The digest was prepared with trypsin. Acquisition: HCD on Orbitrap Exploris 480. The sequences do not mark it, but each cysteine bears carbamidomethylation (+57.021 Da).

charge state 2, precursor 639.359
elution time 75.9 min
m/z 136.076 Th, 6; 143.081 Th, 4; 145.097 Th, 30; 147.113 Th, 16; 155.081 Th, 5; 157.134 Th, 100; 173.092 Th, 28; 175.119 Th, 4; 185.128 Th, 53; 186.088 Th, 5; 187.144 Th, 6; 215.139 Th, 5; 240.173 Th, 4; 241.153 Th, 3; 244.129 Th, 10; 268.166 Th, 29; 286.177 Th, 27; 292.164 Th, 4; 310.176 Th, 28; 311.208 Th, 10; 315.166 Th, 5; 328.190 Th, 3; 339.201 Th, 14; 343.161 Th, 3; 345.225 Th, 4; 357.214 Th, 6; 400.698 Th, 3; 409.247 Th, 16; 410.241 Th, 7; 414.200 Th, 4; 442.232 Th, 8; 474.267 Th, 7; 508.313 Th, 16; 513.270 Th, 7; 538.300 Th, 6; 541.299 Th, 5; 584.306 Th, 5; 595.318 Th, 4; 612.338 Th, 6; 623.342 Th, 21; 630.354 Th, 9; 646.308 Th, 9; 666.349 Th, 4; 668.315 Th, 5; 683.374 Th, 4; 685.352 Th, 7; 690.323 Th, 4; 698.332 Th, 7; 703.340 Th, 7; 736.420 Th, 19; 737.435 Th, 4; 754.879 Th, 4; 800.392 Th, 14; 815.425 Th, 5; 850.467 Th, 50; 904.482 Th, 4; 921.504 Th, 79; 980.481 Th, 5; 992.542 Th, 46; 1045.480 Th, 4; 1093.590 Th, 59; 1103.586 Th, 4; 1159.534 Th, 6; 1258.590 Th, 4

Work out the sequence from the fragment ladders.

Neutral mass 1276.703 Da (precursor m/z 639.359, 2+).

y series | from C-terminus | start H2O + H+ (19.018):
y1 147.113: +128.095 = K
y2 310.176: +163.063 = Y
y3 409.247: +99.071 = V
y4 508.313: +99.066 = V
y5 623.342: +115.029 = D
y6 736.420: +113.078 = L/I
y7 850.467: +114.047 = N
y8 921.504: +71.037 = A
y9 992.542: +71.038 = A
y10 1093.590: +101.048 = T
MH+ minus the last y ion: 184.12 = a gap, perhaps A + L/I

Beginning at a proton (1.007), read the b ions from the N-terminus:
b2 185.128: +184.121 = a gap, perhaps A + L/I
b3 286.177: +101.049 = T
b4 357.214: +71.037 = A

Result: <184.121>TAANLDVVYK, incomplete where a mass is shown. Mass does not tell L from I, so L stands for either.

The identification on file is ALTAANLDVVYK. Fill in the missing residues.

184.121 = AL (calculated 184.121)
Whole peptide: calculated 1276.703 Da, measured 1276.703.

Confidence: 99%
Ion assignments: 136.076 immonium Y, 143.081 int(AA), 145.097 int(TA-CO), 147.113 y1, 155.081 int(TA-H2O), 157.134 a2, 173.092 int(TA), 185.128 b2, 186.088 int(AN), 244.129 int(TAA), 268.166 b3-H2O, 286.177 b3, 292.164 y2-H2O, 310.176 y2, 328.190 int(LDV), 339.201 b4-H2O, 343.161 int(NLD), 357.214 b4, 409.247 y3, 410.241 b5-H2O, 414.200 int(ANLD), 442.232 int(NLDV), 508.313 y4, 623.342 y5, 630.354 precursor-H2O 2+, 736.420 y6, 850.467 y7, 904.482 y8-NH3, 921.504 y8, 992.542 y9, 1093.590 y10
Further peaks fit a co-eluting peptide: TLRDLTDNDDVHIPM[+15.9949]PGGDEGLR [z=4] - 175.119 y1, 215.139 b2, 345.225 y3, 474.267 y4, 703.340 y7, 800.392 y8, 815.425 b7, 1258.590 b11